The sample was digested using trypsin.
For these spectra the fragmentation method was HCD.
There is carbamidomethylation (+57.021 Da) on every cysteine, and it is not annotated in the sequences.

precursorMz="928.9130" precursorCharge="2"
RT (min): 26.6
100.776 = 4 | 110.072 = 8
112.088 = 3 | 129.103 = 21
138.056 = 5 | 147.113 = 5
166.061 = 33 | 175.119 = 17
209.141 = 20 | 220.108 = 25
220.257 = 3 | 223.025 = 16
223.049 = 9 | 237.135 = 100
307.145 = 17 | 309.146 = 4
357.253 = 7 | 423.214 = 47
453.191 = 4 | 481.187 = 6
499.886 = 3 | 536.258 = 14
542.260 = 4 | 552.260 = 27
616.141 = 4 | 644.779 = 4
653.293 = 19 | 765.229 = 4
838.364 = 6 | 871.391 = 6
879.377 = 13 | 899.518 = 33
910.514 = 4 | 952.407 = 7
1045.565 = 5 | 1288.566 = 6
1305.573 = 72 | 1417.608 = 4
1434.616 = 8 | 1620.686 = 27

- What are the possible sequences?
  VHWEPQQNCAATQCK
Match confidence: 99%

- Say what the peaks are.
  * 237.14 = b2
* 1305.57 = y11
* 423.21 = b3
* 1620.69 = y13
* 552.26 = b4
* 129.10 = y1-H2O
* 209.14 = a2
* 653.29 = y11++
* 307.15 = y2
* 536.26 = y4
* 879.38 = y14++
* 110.07 = H immonium
* 1434.62 = y12
* 952.41 = y8
* 1288.57 = y11-NH3
* 838.36 = y7
* 147.11 = y1
* 1417.61 = y12-NH3
* 644.78 = y11-NH3++
* 453.19 = internal HWE

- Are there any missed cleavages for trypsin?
  No site was missed.

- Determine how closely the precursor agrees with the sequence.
  m/z calculated: 928.9120. Resulting error: +1.1 ppm.

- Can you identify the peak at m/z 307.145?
  That's y2 at m/z 307.145, in other words the last 2 residues (CK), charge 1+.

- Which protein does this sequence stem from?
  BMP-binding endothelial regulator protein (BMPER, Q8N8U9), residues 616 to 630.